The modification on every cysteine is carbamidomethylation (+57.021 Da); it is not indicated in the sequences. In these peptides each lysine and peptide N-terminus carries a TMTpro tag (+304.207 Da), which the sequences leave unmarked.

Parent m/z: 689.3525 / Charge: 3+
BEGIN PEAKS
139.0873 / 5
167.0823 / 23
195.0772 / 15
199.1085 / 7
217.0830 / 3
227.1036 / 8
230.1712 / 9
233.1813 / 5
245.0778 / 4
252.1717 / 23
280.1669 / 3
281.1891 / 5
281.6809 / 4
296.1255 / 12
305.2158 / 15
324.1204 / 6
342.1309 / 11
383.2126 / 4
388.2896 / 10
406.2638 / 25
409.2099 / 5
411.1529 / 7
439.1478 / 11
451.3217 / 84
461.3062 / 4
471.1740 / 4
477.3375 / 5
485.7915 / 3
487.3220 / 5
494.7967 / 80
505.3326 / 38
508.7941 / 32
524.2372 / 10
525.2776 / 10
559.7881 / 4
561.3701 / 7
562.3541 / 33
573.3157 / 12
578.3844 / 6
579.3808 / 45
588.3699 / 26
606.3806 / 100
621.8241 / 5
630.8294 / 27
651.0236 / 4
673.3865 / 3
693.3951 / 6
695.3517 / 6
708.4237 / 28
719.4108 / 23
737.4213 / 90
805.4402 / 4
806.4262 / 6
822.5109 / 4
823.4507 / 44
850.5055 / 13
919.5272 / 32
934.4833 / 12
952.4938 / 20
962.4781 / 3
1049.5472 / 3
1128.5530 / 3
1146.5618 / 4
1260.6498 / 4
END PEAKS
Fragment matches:
ion	m/z
int PE-CO	199.1085
int ED-CO	217.0830
int PE	227.1036
int ED	245.0778
y2-NH3²⁺	281.6809
cleaved tag	305.2158
int PED-H2O	324.1204
int PED	342.1309
b1	406.2638
y1	451.3217
int PEDE	471.1740
a2	477.3375
b2-H2O	487.3220
b2	505.3326
y6²⁺	525.2776
y7-H3PO4²⁺	559.7881
y2-H2O	561.3701
y2-NH3	562.3541
a3	578.3844
y2	579.3808
b3-H2O	588.3699
b3	606.3806
y3	708.4237
b4-H2O	719.4108
b4	737.4213
y4-H2O	805.4402
y4-NH3	806.4262
a5	822.5109
y4	823.4507
b5	850.5055
b6-H3PO4	919.5272
y5-H2O	934.4833
y5	952.4938
y6	1049.5472
b9-H3PO4	1260.6498
Top hit: TVTMIS(+79.97)PEDEQK, 0.99
Chemical formula: C73[13C]14H147N16[15N]4O32PS
Calculated monoisotopic mass: 2065.0300 Da
Precursor mass error: +2.8 ppm
Order taken from the database: none

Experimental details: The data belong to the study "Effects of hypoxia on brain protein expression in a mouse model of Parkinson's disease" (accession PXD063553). The sample was prepared from Mus musculus. Recorded for this sample: strain: C57BL/6J; material: substantia nigra; extract: phosphopeptide enrichment (Fe-NTA); method: TMTpro multiplex, Orbitrap LC-MS/MS; mixed conditions: alpha-synuclein monomer or preformed fibril injection, normoxia (21% oxygen) or hypoxia (11% oxygen). Cleavage enzyme: trypsin. Frag. method: HCD.